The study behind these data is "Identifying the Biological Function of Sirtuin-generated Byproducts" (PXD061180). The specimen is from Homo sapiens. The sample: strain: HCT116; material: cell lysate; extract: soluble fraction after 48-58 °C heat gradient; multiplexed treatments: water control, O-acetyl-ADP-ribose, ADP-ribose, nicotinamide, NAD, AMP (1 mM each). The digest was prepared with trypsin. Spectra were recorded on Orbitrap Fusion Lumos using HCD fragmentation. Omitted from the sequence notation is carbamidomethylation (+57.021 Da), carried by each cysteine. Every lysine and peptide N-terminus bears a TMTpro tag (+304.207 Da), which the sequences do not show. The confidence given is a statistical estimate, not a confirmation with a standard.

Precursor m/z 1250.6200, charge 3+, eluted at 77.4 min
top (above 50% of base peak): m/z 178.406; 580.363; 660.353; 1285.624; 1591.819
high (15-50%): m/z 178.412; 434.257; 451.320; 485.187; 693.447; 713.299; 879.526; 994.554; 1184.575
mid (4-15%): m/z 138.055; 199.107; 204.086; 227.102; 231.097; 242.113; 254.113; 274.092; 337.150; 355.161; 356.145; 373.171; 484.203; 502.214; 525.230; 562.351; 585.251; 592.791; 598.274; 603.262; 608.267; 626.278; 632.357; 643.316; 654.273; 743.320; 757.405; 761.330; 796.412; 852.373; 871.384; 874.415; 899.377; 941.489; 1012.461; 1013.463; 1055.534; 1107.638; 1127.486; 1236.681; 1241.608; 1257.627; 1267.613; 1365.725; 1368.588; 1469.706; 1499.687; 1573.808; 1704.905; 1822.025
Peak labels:
  199.107 TP internal
  227.102 PE internal
  231.097 ET internal
  356.145 PEE internal
  373.171 TPSS internal
  434.257 b1
  451.320 y1
  485.187 PEEE internal
  502.214 PSSTE internal
  525.230 PPSNE internal
  562.351 y2-H2O
  580.363 y2
  598.274 PEEEI internal
  603.262 PSSTET internal
  626.278 PPSNET internal
  632.357 a3
  660.353 b3
  693.447 y3
  713.299 PEEEID internal
  757.405 b4
  796.412 y10^2
  879.526 y4
  941.489 b6
  994.554 y5
  1055.534 b7
  1107.638 y6
  1184.575 b8
  1236.681 y7
  1257.627 a9
  1267.613 b9-H2O
  1285.624 b9
  1365.725 y8
  1469.706 b11
  1573.808 y10-H2O
  1591.819 y10
  1704.905 y11
Best candidate: EPEPPSNETPSSTETSAIPEEEIDWIEK 99%
Chemical formula: C151[13C]14H255N33[15N]4O61; Monoisotopic mass: 3748.8340 Da; Protein: Major facilitator superfamily domain-containing protein 6 (MFSD6, Q6ZSS7); Location: 32-59; Organism: Homo sapiens; Order taken from the database: P2-E3, P5-S6, P10-S11, S12-A17, P19-E20